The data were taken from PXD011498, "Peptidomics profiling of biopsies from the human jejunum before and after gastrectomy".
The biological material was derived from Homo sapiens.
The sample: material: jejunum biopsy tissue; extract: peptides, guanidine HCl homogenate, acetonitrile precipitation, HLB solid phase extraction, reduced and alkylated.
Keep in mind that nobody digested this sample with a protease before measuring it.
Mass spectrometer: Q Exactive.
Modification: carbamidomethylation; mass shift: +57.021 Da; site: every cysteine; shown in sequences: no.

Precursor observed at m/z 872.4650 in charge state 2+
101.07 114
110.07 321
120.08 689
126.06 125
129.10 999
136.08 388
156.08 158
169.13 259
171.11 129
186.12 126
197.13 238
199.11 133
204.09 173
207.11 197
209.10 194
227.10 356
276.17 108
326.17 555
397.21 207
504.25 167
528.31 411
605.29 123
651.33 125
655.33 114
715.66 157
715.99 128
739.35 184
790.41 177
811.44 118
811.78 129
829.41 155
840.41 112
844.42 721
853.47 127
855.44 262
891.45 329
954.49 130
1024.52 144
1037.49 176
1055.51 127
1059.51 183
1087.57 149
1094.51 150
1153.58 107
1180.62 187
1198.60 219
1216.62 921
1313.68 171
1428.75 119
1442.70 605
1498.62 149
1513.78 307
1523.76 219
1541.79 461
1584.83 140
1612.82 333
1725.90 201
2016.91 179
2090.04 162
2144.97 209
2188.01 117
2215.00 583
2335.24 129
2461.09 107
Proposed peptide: [Acetyl]-AFKDTGKTPVEPEVAI
ID confidence: 95%
Molecular formula: C79H126N18O26; Calculated monoisotopic mass: 1742.9091 Da; Matched intensity: 41%; Neutral mass: 1742.915 Da; Residues the ladder does not order: A1-D4, G6-K7, P9-V10
Fragment matches:
101.07 114 none
110.07 321 none
120.08 689 F immonium
126.06 125 none
129.10 999 none
136.08 388 none
156.08 158 none
169.13 259 none
171.11 129 none
186.12 126 none
197.13 238 none
199.11 133 none
204.09 173 none
207.11 197 none
209.10 194 none
227.10 356 none
276.17 108 none
326.17 555 internal-PVE
397.21 207 internal-PEVA
504.25 167 b4
528.31 411 y5
605.29 123 b5
651.33 125 internal-PVEPEV
655.33 114 none
715.66 157 none
715.99 128 none
739.35 184 none
790.41 177 b7
811.44 118 none
811.78 129 none
829.41 155 none
840.41 112 none
844.42 721 none
853.47 127 y8
855.44 262 none
891.45 329 b8
954.49 130 none
1024.52 144 none
1037.49 176 none
1055.51 127 none
1059.51 183 none
1087.57 149 b10
1094.51 150 none
1153.58 107 none
1180.62 187 none
1198.60 219 b11-H2O
1216.62 921 b11
1313.68 171 b12
1428.75 119 none
1442.70 605 b13
1498.62 149 none
1513.78 307 a14
1523.76 219 b14-H2O
1541.79 461 b14
1584.83 140 a15
1612.82 333 b15
1725.90 201 none
2016.91 179 none
2090.04 162 none
2144.97 209 none
2188.01 117 none
2215.00 583 none
2335.24 129 none
2461.09 107 none